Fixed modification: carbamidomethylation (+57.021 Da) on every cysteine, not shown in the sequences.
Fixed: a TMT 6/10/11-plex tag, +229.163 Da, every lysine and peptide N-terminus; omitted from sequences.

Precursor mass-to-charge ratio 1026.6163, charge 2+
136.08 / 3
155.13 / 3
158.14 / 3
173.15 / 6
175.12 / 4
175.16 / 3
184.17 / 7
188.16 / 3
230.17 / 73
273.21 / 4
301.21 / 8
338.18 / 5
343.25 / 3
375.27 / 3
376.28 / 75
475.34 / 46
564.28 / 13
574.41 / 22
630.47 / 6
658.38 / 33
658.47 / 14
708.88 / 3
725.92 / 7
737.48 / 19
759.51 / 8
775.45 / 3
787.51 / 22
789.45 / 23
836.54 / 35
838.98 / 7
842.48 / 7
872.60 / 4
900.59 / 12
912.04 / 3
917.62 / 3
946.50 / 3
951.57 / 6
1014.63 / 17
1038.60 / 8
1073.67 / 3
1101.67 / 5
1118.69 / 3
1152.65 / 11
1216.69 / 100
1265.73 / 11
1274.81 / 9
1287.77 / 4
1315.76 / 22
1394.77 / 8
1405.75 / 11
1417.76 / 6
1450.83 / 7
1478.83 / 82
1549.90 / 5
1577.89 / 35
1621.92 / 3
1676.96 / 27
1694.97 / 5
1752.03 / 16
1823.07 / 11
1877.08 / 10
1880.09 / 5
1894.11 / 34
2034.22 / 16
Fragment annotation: {"y1+": 376.28, "y2+": 475.34, "y3+": 574.41, "y4+": 737.48, "y5+": 836.54, "y6+": 951.57, "y7+": 1038.60, "y8+": 1152.65, "y9+": 1265.73, "y10+": 1394.77, "y11+": 1752.03, "b1+": 301.21, "b2+": 658.47, "b3+": 787.51, "b4+": 900.59, "b5+": 1014.63, "b6+": 1101.67, "b7+": 1216.69, "b8+": 1315.76, "b8++": 658.38, "b9+": 1478.83, "b10+": 1577.89, "b10++": 789.45, "b11+": 1676.96, "b11++": 838.98, "a1+": 273.21, "a2+": 630.47, "a3+": 759.51, "a4+": 872.60, "a6+": 1073.67, "a8+": 1287.77, "a9+": 1450.83, "a10+": 1549.90, "imm. Y": 136.08, "cleaved tag": 230.17}
Candidates, best first:
  AKELNSDVYVVK, 99%
Modified residues: only the fixed ones
Chemical formula: C85[13C]12H161N18[15N]3O26
Theoretical neutral mass: 2051.2235 Da
Mass error: -2.7 ppm
Explained intensity: 80%
Bonds covered: 11 of 11
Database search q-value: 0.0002
Species: Staphylococcus aureus
Order taken from the database: none

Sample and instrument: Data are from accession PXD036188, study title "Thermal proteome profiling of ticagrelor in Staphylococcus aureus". The sample comes from Staphylococcus aureus. Experimental condition: tmt mix: ticagrelor doses and temperatures (2D thermal proteome profiling). The digesting enzyme was trypsin. The spectra were recorded on Q Exactive.